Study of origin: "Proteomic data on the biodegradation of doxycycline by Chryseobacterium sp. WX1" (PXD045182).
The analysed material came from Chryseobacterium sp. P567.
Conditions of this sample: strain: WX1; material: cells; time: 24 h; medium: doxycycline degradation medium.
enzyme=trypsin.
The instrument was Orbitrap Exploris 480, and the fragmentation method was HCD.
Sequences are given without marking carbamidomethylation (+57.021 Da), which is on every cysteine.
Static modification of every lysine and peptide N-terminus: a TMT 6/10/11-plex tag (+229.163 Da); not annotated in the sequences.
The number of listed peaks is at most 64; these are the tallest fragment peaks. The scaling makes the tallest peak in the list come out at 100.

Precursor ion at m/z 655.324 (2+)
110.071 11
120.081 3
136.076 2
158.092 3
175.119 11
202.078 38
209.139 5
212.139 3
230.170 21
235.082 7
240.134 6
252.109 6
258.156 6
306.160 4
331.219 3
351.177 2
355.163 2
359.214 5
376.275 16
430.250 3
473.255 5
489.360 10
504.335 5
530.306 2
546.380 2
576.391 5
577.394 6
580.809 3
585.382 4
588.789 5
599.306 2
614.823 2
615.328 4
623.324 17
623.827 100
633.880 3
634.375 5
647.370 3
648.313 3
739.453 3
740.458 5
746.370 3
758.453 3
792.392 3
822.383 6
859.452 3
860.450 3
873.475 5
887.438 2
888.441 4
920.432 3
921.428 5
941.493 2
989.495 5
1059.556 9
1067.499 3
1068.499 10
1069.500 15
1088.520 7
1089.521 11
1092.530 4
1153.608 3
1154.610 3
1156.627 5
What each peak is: 158.092: y(1)-NH3, 175.119: y(1), 230.170: cleaved tag, 258.156: y(2)-CH4SO, 331.219: a(1), 359.214: b(1), 430.250: b(2), 530.306: a(3), 615.328: b(4), 623.324: precursor-CH4SO++, 746.370: b(5), 859.452: b(6), 860.450: b(6) isotope, 887.438: y(8)-CH4SO
First choice: EAQGMLEM(ox)R
Certainty: 75%
Not ruled out: EAQGM(ox)LEMR (10%)
Precursor neutral mass: 1308.633 Da